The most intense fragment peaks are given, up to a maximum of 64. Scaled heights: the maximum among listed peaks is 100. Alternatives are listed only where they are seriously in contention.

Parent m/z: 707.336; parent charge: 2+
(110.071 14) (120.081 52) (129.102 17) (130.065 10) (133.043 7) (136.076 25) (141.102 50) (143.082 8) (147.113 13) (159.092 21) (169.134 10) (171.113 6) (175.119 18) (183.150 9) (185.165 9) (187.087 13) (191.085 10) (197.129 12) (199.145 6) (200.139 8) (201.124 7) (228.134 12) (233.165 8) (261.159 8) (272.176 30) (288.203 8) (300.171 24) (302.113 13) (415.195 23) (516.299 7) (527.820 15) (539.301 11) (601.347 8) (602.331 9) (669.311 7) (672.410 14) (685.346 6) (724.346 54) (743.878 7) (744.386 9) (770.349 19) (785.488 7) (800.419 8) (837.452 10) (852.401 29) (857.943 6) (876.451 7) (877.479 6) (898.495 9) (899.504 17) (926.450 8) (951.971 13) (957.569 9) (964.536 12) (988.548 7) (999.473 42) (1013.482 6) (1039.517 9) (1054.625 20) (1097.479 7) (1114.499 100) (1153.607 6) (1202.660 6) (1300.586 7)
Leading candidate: LWDFQGFECIR
ID confidence: 0.99
Modifications: none
Molecular formula: C66H92N16O17S
Intensity explained: 44%
Bond coverage: 7 of 10
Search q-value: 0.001
Organism: Mus musculus
Measured neutral mass: 1412.657 Da
Ions assigned: y9+ (1114.50) | y6+ (724.35) | immonium F (120.08) | y8+ (999.47) | a2+ (272.18) | y7+ (852.40) | b2+ (300.17) | b3+ (415.20) | immonium W (159.09) | y1+ (175.12) | internal WD (302.11) | y2+ (288.20) | y10+ (1300.59) | y9-NH3+ (1097.48)

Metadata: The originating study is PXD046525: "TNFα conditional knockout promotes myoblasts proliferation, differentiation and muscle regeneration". The biological material was derived from Mus musculus. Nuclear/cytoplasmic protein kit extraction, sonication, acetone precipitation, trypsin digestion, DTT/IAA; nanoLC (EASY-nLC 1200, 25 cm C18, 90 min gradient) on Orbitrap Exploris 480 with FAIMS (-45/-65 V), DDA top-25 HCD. Sample details: material: primary myoblasts; genotype: floxed control (Tnf flox); time: 2 days differentiation; extract: cytoplasmic protein fraction. Proteins were proteolysed with trypsin. Instrument and fragmentation method: Orbitrap Exploris 480, HCD.